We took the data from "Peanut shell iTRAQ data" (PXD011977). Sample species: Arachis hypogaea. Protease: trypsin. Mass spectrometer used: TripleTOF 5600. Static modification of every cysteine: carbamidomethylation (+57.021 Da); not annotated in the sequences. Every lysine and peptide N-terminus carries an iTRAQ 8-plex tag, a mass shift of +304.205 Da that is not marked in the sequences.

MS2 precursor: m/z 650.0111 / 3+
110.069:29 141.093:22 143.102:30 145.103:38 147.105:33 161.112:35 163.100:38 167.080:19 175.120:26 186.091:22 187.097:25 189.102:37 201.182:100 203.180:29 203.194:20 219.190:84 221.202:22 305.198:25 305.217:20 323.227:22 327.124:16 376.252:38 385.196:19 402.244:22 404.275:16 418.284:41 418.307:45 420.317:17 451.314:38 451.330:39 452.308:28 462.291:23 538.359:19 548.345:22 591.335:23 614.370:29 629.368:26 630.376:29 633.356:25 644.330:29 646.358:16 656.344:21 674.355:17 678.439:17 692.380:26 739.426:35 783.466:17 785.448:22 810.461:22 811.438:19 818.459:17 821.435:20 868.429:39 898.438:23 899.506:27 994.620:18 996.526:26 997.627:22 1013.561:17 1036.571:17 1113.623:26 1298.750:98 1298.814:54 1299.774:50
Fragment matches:
* 175.120 = y1 +R
* 402.244 = y3 +NI
* 629.368 = y5 +NI
* 785.448 = y7 +GV
* 899.506 = y9 +GG
* 1013.561 = y11 +GG
* 376.252 = b1 +A
* 591.335 = b3 +NT
* 692.380 = b4 +T
* 821.435 = b5 +E
* 996.526 = y11-NH3
* 462.291 = a2
* 644.330 = parent-NH3^3+
Best hit: ANTTEGGGGGGGVNINIR (confidence 0.99)
Monoisotopic mass: 1947.0077 Da | Mass error: +1.9 ppm | Explained intensity: 17% | Protein: Ubiquitin domain-containing protein (Ahy_Scaffold1g107194, A0A444WUT7) | Precursor neutral mass: 1947.011 Da | Residues whose order the peaks leave open: N2-T3, G12-V13, N14-I15, N16-I17